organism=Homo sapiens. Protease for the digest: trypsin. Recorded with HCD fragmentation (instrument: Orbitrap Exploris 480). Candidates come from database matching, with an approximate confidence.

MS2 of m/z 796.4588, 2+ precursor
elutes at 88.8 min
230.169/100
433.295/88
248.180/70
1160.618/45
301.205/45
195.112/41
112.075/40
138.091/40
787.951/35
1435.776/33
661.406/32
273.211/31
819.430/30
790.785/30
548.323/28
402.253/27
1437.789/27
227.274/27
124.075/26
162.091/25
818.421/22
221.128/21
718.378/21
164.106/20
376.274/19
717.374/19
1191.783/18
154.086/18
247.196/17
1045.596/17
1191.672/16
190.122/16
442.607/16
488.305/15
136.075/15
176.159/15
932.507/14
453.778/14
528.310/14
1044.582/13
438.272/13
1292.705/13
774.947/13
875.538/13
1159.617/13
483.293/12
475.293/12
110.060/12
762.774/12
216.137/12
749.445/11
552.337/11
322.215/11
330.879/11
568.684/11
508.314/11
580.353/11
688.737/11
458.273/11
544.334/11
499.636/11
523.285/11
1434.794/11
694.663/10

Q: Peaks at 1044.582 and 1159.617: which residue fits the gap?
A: A residue mass of 115.027, that of aspartate (D), matches the observed gap of 115.035.

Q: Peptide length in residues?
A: 10 residues in total.

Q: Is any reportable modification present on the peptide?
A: Yes. Mods: a TMT 6/10/11-plex tag on the N-terminus and a TMT 6/10/11-plex tag on K10.

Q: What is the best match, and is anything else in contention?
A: (+229.16)-ATWETILDGK(+229.16) (prob. 99%)

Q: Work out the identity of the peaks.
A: 376.274: y1 | 433.295: y2 | 548.323: y3 | 661.406: y4 | 875.538: y6 | 438.272: y6^2+ | 301.205: b1 | 402.253: b2 | 717.374: b4 | 818.421: b5 | 1044.582: b7 | 1159.617: b8 | 273.211: a1 | 230.169: tag ion

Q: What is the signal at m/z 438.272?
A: m/z: 438.272 | Ion: y6^2+ | Description: the last 6 residues (TILDGK), charge 2+

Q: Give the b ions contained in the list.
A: b1, b2, b4, b5, b7 and b8.

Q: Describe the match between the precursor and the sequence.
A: +0.5 ppm, based on a calculated m/z of 796.4584.